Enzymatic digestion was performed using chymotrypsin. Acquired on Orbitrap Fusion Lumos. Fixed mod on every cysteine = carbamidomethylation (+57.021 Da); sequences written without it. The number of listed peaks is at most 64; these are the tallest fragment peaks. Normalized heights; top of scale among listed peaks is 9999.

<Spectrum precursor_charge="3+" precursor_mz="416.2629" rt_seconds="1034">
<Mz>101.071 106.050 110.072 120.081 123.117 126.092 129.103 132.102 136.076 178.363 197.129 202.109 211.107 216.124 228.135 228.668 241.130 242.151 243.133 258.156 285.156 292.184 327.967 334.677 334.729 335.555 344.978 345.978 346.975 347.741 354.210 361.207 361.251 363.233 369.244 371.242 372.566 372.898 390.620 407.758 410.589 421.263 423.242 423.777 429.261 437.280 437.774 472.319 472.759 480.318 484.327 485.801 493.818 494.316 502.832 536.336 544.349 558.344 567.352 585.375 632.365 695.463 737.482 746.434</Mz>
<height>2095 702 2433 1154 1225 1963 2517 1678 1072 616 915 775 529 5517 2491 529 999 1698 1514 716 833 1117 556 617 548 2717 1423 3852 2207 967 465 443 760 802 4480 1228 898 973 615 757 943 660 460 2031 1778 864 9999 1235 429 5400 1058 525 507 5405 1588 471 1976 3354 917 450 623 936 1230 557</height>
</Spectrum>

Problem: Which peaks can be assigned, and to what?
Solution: y1 = 132.102, b2 = 258.156, b3 = 371.242, b4 = 484.327, b6 = 737.482, b6++ = 369.244, b7++ = 437.774, b8++ = 494.316, b9++ = 558.344, y2-H2O = 242.151, y2-NH3 = 243.133, y6-NH3 = 746.434, b2-NH3 = 241.130, b7-NH3++ = 429.261, b8-NH3++ = 485.801, parent-NH3+++ = 410.589, internal PRHLQ = 632.365, Imm-Q = 101.071, Imm-H = 110.072

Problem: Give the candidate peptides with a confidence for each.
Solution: TRIIPRHLQL
Certainty: 99%